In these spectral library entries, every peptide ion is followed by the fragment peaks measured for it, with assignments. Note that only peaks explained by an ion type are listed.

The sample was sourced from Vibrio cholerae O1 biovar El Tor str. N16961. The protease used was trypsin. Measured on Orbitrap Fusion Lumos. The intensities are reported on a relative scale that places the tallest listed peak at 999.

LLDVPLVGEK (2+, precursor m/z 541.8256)
102.055,51(immonium E) 129.103,160(y1-H2O) 130.087,77(y1-NH3) 147.113,158(y1)
199.181,968(a2) 227.176,320(b2) 310.212,71(internal VPL) 333.178,129(y3)
342.202,339(b3) 425.241,55(internal LDVP) 432.241,121(y4) 496.277,76(internal PLVGE)
642.383,811(y6) 741.451,218(y7) 856.479,999(y8) 969.562,183(y9)
ID confidence: confident, 99%

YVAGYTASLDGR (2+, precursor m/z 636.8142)
136.076,737(immonium Y) 175.119,227(y1) 201.122,74(internal SL) 228.134,66(internal VAG)
232.141,484(y2) 235.144,987(a2) 263.140,364(b2) 347.169,150(y3)
460.255,62(y4) 547.282,131(y5) 618.324,221(y6) 702.348,93(y7-NH3)
719.370,330(y7) 882.435,139(y8) 939.453,368(y9) 1010.491,999(y10)
1109.556,55(y11)
ID confidence: confident, 99%

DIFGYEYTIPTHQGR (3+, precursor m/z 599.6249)
101.071,34(immonium Q) 110.071,28(immonium H) 120.081,284(immonium F) 136.076,221(immonium Y)
175.119,57(y1) 193.097,73(internal GY-CO) 201.124,842(a2) 205.098,43(internal FG)
221.092,68(internal GY) 229.118,160(b2) 232.140,46(y2) 265.119,72(internal YT)
293.113,78(internal YE) 348.186,124(y6^2) 350.134,58(internal GYE) 360.199,67(y3)
368.161,57(internal FGY) 376.151,40(internal EYT-H2O) 394.164,29(internal EYT) 497.262,41(y4)
536.778,52(y9^2) 601.302,35(y10^2) 677.350,40(y6-H2O) 678.330,52(y6-NH3)
695.359,999(y6) 711.346,38(y12^2) 711.847,43(y12^2 M+1) 784.881,51(y13^2)
808.442,141(y7) 909.493,208(y8) 971.420,79(b8-H2O) 1072.556,140(y9)
1201.588,43(y10)
ID confidence: confident, 99%

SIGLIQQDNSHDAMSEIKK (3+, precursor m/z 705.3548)
101.071,133(immonium Q) 110.071,157(immonium H) 129.103,656(y1-H2O) 130.086,196(y1-NH3)
147.113,321(y1) 173.129,999(a2) 201.124,331(b2) 258.146,424(b3)
275.208,194(y2) 343.236,136(a4) 371.231,119(b4) 751.848,108(y13^2)
807.369,319(y14-NH3^2) 872.422,281(y15^2) 921.478,114(y8) 957.478,260(y17^2)
957.974,363(y17^2 M+1) 1145.576,118(y10) 1374.642,126(y12)
ID confidence: confident, 99%